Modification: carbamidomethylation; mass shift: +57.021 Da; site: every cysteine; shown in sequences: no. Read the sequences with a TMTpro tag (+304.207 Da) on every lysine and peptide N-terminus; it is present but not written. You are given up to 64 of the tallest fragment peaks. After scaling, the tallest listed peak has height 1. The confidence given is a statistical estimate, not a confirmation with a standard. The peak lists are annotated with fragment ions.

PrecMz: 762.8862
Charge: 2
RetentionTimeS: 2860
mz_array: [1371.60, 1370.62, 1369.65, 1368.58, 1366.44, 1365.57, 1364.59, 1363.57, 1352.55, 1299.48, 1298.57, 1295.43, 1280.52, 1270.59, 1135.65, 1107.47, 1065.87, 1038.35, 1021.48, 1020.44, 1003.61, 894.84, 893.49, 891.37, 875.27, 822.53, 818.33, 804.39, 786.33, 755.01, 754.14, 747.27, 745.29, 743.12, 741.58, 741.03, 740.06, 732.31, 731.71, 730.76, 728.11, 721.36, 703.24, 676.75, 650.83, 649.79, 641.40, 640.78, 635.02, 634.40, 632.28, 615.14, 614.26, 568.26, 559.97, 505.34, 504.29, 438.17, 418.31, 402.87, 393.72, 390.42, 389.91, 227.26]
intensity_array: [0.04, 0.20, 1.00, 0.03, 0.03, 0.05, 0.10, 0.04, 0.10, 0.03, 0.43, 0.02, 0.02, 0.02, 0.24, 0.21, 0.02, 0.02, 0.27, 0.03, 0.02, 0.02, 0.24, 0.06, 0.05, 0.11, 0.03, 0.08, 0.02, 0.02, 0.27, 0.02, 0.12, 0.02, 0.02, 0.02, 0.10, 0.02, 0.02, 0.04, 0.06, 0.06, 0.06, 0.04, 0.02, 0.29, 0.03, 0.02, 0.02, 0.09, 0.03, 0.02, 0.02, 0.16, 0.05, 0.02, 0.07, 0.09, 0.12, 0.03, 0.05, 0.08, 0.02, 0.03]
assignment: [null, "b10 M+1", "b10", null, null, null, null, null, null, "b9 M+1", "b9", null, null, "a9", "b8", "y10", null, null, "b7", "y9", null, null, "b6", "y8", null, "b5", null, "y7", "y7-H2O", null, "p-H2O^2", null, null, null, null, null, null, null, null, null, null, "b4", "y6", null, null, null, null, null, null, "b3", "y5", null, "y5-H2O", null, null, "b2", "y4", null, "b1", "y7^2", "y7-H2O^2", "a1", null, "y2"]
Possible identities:
- ISESTAQNYAH - 99%
Formula: C59[13C]7H102N16[15N]2O23
Mass error: +2.5 ppm
Cleavages seen: 10 of 10
Taxon: Mus musculus
Measured neutral mass: 1523.758 Da
Residues the ladder does not order: none

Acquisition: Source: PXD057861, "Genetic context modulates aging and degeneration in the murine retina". The sample was sourced from Mus musculus. Conditions of this sample: material: retina; mixed conditions: nine mouse strains at 4, 12 and 18 months, both sexes, plus pooled carrier channel. Enzymatic digestion was performed using trypsin. Which instrument and fragmentation? Orbitrap Eclipse and CID. Expect fragment mass errors of up to 0.5 m/z.